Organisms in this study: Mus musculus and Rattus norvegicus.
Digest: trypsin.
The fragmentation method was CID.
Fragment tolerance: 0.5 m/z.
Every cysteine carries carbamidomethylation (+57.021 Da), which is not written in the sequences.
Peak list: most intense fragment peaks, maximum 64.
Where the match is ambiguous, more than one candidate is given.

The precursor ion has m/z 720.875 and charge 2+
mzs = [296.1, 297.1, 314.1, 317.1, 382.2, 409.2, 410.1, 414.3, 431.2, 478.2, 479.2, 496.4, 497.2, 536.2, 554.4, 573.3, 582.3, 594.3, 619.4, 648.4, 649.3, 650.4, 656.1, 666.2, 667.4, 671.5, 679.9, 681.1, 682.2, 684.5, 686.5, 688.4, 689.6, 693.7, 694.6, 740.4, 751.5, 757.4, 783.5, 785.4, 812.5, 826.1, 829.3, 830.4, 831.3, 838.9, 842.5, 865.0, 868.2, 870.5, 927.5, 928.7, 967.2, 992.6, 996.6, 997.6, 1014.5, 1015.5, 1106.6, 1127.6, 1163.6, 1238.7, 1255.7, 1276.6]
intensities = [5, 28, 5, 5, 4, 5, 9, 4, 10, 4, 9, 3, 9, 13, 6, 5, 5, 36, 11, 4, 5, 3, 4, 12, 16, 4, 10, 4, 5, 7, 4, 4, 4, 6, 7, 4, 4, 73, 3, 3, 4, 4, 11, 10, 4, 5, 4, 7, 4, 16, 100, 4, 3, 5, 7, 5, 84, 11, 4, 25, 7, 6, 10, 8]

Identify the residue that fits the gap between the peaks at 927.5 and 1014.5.
Delta = 87.0; match: serine (S) (residue mass 87.0).

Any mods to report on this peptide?
None to report.

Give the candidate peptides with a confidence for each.
QGQLSGLYYNGLK
Conf.: confident
Competing matches: n/a

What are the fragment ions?
y8 927.5
y9 1014.5
y6 757.4
y5 594.3
b3-NH3 297.1
y10 1127.6
y7 870.5
b7-NH3 667.4
y9 M+1 1015.5
b8-H2O 829.3
y11-H2O^2+ 619.4
y11 1255.7
y4 431.2
b4-NH3 410.1
b5-NH3 497.2
b12-H2O 1276.6
y9-H2O 996.6
b11-H2O 1163.6
y11-NH3 1238.7
b6-NH3 554.4
b9-H2O 992.6
b4-H2O 409.2
b3-H2O 296.1
b3 314.1
y3 317.1
y4-NH3 414.3
y6-NH3 740.4
b10-H2O 1106.6
b5-H2O 496.4

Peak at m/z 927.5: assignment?
At m/z 927.5: y8, corresponding to the last 8 residues (GLYYNGLK), charge 1+.

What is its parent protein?
Neurexin-1 (Nrxn1, Q9CS84, Mus musculus), residues 1301 to 1313; it is shared, with other genes numbering 1.

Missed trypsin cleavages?
No, none.

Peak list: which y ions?
y3, y4, y5, y6, y7, y8, y9, y10 and y11.